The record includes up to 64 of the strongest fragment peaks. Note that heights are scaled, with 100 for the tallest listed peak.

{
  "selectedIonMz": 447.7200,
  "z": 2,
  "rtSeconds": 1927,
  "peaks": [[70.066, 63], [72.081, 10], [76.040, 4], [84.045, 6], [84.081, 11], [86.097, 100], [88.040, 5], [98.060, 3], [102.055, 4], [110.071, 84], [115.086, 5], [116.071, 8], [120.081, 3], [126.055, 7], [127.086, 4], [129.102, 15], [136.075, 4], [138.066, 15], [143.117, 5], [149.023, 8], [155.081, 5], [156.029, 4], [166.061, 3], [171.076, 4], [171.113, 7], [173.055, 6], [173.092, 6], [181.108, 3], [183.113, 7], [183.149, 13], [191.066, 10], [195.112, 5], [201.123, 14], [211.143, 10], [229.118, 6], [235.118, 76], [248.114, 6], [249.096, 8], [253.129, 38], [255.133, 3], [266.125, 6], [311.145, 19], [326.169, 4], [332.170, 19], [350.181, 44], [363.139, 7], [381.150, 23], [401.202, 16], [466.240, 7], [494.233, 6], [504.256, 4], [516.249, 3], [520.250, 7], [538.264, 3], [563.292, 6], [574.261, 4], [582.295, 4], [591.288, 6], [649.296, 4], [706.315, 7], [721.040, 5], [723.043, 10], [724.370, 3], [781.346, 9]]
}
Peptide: LDQHPIDG (very high)
Modified residues: none | Calculated mass: 893.4243 Da | Error: +1.3 ppm | Matched intensity: 61% | Bond coverage: 7 of 7 | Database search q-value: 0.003 | Source protein: SPARC (SPARC, P09486) | Protein positions: 238-245 | Neutral mass: 893.425 Da | Order not shown by the fragments: none
Matched peaks: 70.066 P immonium; 76.040 y1; 84.045 Q-NH3 immonium; 86.097 L/I immonium; 88.040 D immonium; 110.071 H immonium; 173.055 y2-H2O; 183.149 internal PI-CO; 191.066 y2; 201.123 a2; 211.143 internal PI; 229.118 b2; 235.118 internal HP; 266.125 internal QH; 326.169 internal PID; 381.150 internal DQH; 401.202 y4; 466.240 a4; 494.233 b4; 520.250 y5-H2O; 538.264 y5; 563.292 a5; 574.261 b5-NH3; 591.288 b5; 649.296 y6-NH3; 781.346 y7

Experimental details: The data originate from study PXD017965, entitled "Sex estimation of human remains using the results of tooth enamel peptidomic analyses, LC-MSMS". Species sampled: Homo sapiens. Recorded for this sample: material: tooth enamel (archaeological remains). The analysis was done without digesting the sample with a protease. Data were collected on Q Exactive.